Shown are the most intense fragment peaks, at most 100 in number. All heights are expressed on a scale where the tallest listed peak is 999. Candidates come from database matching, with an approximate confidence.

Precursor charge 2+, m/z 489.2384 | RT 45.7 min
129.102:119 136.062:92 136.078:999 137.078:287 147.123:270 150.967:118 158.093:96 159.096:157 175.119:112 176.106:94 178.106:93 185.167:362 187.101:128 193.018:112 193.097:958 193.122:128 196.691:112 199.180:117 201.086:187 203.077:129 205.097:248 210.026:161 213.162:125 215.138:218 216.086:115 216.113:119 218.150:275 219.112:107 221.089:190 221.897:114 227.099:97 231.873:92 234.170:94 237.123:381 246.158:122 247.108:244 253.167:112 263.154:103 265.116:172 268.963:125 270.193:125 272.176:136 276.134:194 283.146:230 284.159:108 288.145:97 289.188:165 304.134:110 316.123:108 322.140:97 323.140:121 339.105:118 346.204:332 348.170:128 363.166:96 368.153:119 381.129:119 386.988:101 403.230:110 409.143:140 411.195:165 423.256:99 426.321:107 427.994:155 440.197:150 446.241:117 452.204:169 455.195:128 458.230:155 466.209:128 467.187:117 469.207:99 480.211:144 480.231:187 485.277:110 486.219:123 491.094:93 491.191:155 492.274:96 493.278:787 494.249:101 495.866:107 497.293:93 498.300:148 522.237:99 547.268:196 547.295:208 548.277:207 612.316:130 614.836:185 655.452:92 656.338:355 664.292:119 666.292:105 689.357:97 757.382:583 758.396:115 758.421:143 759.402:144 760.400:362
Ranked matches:
1) GYTYFGAAK	0.99
Modified residues: none
Formula: C47H64N10O13
Calculated monoisotopic mass: 976.4654 Da
Matched intensity: 32%
Backbone bonds with an ion: 6 of 8
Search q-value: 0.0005
Source protein: Pre-mRNA-splicing factor ISY1 (CHLRE_10g427150v5, A8IC04)
Location: 124-132
Species: Chlamydomonas reinhardtii
Precursor neutral mass: 976.462 Da
Stretches of unproven order: G1-Y2, A8-K9
Fragment assignments:
y2	218.150
y3	289.188
y4	346.204
y5	493.278
y6	656.338
y7	757.382
b2	221.089
b3	322.140
y1-H2O	129.102
b3-H2O	304.134
b4-H2O	467.187
a2	193.097
parent-H2O++	480.231
internal-FGA	276.134
internal-TYFG	469.207
imm(Y)	136.078

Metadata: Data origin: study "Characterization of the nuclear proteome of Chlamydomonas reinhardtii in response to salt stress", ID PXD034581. Sample origin: Chlamydomonas reinhardtii. Sample details: strain: CC-503 cw92 mt+; material: cells; extract: nuclear proteins; medium: TAP medium; time: 24 h. The enzyme used for digestion was trypsin. Instrument of acquisition: maXis.